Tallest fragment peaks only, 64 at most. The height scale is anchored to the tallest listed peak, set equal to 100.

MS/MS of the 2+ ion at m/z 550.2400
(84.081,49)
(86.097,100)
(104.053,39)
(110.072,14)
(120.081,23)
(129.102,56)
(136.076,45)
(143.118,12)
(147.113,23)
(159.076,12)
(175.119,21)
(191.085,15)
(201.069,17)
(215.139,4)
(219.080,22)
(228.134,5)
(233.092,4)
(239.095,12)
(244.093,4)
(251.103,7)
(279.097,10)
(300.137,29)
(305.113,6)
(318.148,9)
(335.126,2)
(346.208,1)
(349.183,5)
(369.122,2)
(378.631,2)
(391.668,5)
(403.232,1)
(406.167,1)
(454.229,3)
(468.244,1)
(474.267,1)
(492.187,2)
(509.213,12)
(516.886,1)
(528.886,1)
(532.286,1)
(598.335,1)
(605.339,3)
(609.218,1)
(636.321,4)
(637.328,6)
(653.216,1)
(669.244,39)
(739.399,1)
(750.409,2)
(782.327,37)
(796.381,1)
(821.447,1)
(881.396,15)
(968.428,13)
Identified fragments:
ion	m/z
y1 +R	175.119
y3 +SS	349.183
y4 +C[Carbamidomethyl]	509.213
y5 +C[Carbamidomethyl]	669.244
y5^2+	335.126
y6 +L	782.327
y6^2+	391.668
y7 +V	881.396
y8 +S	968.428
b2 +MS	219.080
b3 +V	318.148
y4-17	492.187
b2-18	201.069
b3-18	300.137
a2	191.085
Imm-L/I	86.097
Imm-M	104.053
Best hit: MSVLC[Carbamidomethyl]C[Carbamidomethyl]SSR
How sure: 99%
Mods: carbamidomethylation on C5 and carbamidomethylation on C6
Formula: C41H74N14O15S3
Calculated mass: 1098.4620 Da
Precursor mass error: +3.1 ppm
Backbone bonds with an ion: 7 of 8
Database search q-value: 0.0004
Measured neutral mass: 1098.465 Da

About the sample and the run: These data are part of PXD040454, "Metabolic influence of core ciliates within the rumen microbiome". The sample under study is from Capra hircus. The protease here was trypsin. The mass spectrometer used for acquisition was Q Exactive HF.